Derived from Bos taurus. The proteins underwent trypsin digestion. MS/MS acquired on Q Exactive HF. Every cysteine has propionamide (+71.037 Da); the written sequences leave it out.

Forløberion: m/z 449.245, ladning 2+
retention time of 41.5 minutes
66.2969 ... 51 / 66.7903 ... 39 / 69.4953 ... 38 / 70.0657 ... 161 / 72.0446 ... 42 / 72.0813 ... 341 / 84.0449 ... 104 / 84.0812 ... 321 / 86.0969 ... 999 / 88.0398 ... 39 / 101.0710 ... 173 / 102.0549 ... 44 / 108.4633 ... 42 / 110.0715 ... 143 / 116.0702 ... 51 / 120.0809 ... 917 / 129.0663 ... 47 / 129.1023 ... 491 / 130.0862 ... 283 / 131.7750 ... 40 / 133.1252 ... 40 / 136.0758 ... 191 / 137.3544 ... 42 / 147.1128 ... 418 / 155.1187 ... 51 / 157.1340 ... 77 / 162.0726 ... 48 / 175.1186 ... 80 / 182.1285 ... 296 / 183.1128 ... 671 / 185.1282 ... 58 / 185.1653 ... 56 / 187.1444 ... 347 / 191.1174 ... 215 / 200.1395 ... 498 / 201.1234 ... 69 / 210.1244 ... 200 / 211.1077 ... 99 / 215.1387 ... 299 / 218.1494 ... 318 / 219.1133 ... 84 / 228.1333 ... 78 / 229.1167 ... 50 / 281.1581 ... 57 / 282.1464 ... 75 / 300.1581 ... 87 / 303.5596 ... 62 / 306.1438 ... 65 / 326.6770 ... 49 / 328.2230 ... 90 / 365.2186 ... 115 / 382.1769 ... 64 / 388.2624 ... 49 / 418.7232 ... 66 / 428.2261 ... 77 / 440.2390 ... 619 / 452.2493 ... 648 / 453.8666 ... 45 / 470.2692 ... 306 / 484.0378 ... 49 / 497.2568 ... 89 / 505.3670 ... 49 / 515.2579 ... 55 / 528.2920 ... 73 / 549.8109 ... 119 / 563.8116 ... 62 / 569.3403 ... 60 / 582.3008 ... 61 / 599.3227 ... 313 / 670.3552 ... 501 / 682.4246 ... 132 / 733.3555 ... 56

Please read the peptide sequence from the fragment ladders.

For the precursor at m/z 449.245 in charge state 2+, the neutral mass is 896.475 Da.

In the y series, reading runs from the C-terminus and begins at water plus a proton (19.018):
y1 147.1128: +128.0950 = K
y2 218.1494: +71.0366 = A
y3 365.2186: +147.0692 = F
y4 452.2493: +87.0307 = S
y5 599.3227: +147.0734 = F
y6 670.3552: +71.0325 = A
End of the y ladder to MH+: 227.13 = a gap (could be A + R, or L/I + N, or Q + V, in either order)

Reading, N- to C-terminus: <gap 227.13>AFSFAK (unresolved stretches are given as masses).

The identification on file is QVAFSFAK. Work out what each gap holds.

- QV: calculated 227.127, observed 227.13
The peptide's calculated mass is 896.476 Da.

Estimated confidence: near certain, 99%
Explained peaks: F immonium (120.0809), y4 (452.2493), precursor-H2O 2+ (440.2390), y6 (670.3552), a2 (200.1395), y1-H2O (129.1023), y1 (147.1128), V immonium (72.0813), K-NH3 immonium (84.0812), y2 (218.1494), y5 (599.3227), y1-NH3 (130.0862), int AF-CO (191.1174), b2-H2O (210.1244), a1 (101.0710), y3 (365.2186), Q-NH3 immonium (84.0449), b2-NH3 (211.1077), y5 2+ (300.1581), int AF (219.1133), b2 (228.1333), b4-H2O (428.2261), b3-NH3 (282.1464), y2-NH3 (201.1234), int AFS (306.1438), int FSF (382.1769), b3-H2O (281.1581), b7-H2O (733.3555), b5-H2O (515.2579), y6-H2O 2+ (326.6770)